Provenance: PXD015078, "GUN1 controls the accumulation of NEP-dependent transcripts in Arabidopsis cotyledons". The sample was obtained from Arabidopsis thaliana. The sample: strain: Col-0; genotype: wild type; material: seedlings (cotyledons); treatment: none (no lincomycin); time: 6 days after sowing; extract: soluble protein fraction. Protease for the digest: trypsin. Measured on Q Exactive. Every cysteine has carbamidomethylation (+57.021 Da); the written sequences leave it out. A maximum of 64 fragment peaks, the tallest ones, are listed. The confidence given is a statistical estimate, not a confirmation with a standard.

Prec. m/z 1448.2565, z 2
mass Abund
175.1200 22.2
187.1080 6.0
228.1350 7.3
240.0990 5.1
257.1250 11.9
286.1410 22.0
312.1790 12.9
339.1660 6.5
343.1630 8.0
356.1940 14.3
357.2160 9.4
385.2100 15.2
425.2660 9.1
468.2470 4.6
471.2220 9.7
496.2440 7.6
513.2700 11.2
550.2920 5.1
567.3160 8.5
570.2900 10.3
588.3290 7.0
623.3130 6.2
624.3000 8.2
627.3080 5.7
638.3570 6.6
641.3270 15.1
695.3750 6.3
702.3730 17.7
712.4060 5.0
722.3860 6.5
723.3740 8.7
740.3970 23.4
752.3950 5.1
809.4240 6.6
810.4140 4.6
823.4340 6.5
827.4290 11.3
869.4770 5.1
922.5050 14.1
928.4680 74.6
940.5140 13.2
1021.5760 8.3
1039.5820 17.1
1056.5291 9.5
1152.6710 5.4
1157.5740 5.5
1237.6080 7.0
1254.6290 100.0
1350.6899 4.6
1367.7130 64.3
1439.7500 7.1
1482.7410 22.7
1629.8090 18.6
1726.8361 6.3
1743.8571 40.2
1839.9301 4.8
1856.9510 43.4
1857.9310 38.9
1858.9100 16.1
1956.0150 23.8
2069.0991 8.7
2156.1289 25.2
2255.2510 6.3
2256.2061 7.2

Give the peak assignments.
175.1200 [y(1) +R]; 312.1790 [y(2) +H]; 425.2660 [y(3) +L]; 588.3290 [y(4) +Y]; 702.3730 [y(5) +N]; 928.4680 [y(7) +PE]; 1056.5291 [y(8) +Q]; 1157.5740 [y(9) +T]; 1254.6290 [y(10) +P]; 1367.7130 [y(11) +L]; 1482.7410 [y(12) +D]; 1629.8090 [y(13) +F]; 1743.8571 [y(14) +N]; 1856.9510 [y(15) +I]; 1956.0150 [y(16) +V]; 2069.0991 [y(17) +L]; 2156.1289 [y(18) +S]; 286.1410 [b(3) +GID]; 385.2100 [b(4) +V]; 513.2700 [b(5) +Q]; 641.3270 [b(6) +Q]; 740.3970 [b(7) +V]; 827.4290 [b(8) +S]; 940.5140 [b(9) +L]; 1039.5820 [b(10) +V]; 1152.6710 [b(11) +I]; 1237.6080 [y(10)-NH3]; 1350.6899 [y(11)-NH3]; 1726.8361 [y(14)-NH3]; 496.2440 [b(5)-NH3]; 623.3130 [b(6)-H2O]; 624.3000 [b(6)-NH3]; 722.3860 [b(7)-H2O]; 723.3740 [b(7)-NH3]; 809.4240 [b(8)-H2O]; 922.5050 [b(9)-H2O]; 1021.5760 [b(10)-H2O]; 357.2160 [a(4)]; 712.4060 [a(7)]; 1439.7500 [parent-NH3++]; 187.1080 [internal-VS]; 228.1350 [internal-VQ]; 257.1250 [internal-QQ]; 343.1630 [internal-DVQ]; 356.1940 [internal-VQQ]; 471.2220 [internal-DVQQ]

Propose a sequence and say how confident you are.
GIDVQQVSLVINFDLPTQPENYLHR
Confidence in the match: 99%
Runners-up: -

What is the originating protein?
Eukaryotic initiation factor 4A-1 (EIF4A1, P41376), residues 341 to 365 (shared; other genes: 7).